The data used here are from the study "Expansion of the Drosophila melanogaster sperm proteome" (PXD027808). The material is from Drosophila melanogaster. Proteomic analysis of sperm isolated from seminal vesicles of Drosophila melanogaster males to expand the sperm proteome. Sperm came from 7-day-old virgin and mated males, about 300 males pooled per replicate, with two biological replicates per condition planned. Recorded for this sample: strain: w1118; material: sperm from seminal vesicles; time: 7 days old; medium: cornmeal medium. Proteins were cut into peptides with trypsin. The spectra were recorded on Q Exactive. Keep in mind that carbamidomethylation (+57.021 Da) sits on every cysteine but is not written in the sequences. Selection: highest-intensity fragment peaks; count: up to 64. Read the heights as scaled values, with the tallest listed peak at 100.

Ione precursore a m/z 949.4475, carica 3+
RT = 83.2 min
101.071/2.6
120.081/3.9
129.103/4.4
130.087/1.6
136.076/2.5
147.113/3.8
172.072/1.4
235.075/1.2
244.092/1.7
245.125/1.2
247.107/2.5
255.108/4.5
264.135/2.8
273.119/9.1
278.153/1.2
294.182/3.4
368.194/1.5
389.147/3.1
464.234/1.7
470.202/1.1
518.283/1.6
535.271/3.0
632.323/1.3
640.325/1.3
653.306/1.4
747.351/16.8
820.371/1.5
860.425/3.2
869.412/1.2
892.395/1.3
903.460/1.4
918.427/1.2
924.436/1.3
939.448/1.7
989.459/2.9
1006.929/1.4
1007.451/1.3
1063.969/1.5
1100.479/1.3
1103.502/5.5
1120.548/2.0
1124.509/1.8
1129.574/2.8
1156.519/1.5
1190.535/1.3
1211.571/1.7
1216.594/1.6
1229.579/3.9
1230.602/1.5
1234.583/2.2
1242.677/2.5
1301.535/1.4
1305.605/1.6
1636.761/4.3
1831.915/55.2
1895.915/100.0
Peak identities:
147.113  y1
278.153  y2
464.234  y3
535.271  y4
747.351  y6
860.425  y7
989.459  y8
1103.502  y9
1216.594  y10
1156.519  b19++
129.103  y1-H2O
130.087  y1-NH3
389.147  b3-NH3
1301.535  b10-NH3
101.071  a1
264.135  a2
470.202  int(PDAW)
120.081  F immonium
136.076  Y immonium
ID: QYNYEFKDTELAQINELPDAWMK, probability 90%
Chemical formula: C129H188N30O41S; Calculated mass: 2845.3269 Da; Precursor error: -2.2 ppm; Intensity explained: 22%; Cleavages seen: 9 of 22; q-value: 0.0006; Source protein: Male fertility factor kl5 (kl-5, Q5LJN5); Location: 1251-1273; Species: Drosophila melanogaster; Neutral mass: 2845.321 Da